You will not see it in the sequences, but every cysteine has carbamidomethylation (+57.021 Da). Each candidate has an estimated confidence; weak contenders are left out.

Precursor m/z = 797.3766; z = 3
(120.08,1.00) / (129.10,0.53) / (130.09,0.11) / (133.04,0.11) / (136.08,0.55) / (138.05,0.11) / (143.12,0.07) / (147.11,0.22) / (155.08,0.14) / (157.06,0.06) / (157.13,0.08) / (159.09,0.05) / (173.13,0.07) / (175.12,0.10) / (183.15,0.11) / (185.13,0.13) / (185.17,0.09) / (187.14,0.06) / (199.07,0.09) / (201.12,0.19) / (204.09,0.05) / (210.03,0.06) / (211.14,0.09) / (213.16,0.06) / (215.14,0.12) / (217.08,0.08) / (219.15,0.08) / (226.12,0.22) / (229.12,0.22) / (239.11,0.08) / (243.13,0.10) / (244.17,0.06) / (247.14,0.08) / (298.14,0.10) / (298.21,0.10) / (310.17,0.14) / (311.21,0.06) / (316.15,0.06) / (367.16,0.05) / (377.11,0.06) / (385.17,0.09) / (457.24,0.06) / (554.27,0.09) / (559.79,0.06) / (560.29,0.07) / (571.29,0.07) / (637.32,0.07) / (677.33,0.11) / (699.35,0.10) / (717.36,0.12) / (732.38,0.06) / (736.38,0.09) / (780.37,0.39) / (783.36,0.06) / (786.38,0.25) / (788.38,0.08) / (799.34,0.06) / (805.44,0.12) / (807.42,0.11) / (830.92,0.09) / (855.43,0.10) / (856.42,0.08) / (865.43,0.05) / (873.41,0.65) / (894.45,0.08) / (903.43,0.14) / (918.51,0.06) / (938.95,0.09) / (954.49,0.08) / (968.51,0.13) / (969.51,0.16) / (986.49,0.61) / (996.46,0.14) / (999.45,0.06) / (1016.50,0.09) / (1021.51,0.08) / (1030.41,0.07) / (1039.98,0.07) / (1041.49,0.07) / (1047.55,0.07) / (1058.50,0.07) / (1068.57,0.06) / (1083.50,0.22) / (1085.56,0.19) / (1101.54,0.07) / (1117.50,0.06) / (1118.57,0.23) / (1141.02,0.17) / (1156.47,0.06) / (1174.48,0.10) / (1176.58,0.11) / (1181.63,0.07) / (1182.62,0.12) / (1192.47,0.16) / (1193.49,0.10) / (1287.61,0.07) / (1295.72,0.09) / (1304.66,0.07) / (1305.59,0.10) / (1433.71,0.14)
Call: ESVSLNCDETGLVLSSQNFYK, very high
Modified residues: only the fixed ones
Calculated mass: 2389.1108 Da
Precursor mass error: -1.2 ppm
Matched intensity: 41%
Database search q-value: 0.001
Protein match: Complement component 6, duplicate 2 (LOC127370008, A0A8C4NZE6)
Position in protein: 825-845
Residues the ladder does not order: E1-S2, S4-G11
Fragment assignments: 120.08 -> F immonium; 129.10 -> y1-H2O; 130.09 -> y1-NH3; 133.04 -> C(cam) immonium; 136.08 -> Y immonium; 147.11 -> y1; 199.07 -> b2-H2O; 217.08 -> b2; 298.14 -> b3-H2O; 310.17 -> y2; 316.15 -> b3; 385.17 -> b4-H2O; 457.24 -> y3; 571.29 -> y4; 699.35 -> y5; 786.38 -> y6; 873.41 -> y7; 986.49 -> y8; 1085.56 -> y9; 1174.48 -> b11-H2O; 1181.63 -> y10-NH3; 1192.47 -> b11

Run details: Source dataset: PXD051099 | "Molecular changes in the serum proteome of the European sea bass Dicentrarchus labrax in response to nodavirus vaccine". In terms of species, the sample is from Dicentrarchus labrax. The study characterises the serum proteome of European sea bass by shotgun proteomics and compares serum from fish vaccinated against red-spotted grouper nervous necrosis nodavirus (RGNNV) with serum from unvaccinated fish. Sample conditions: material: blood serum. The peptides result from digestion with trypsin. Instrument for these spectra: Orbitrap Exploris 480.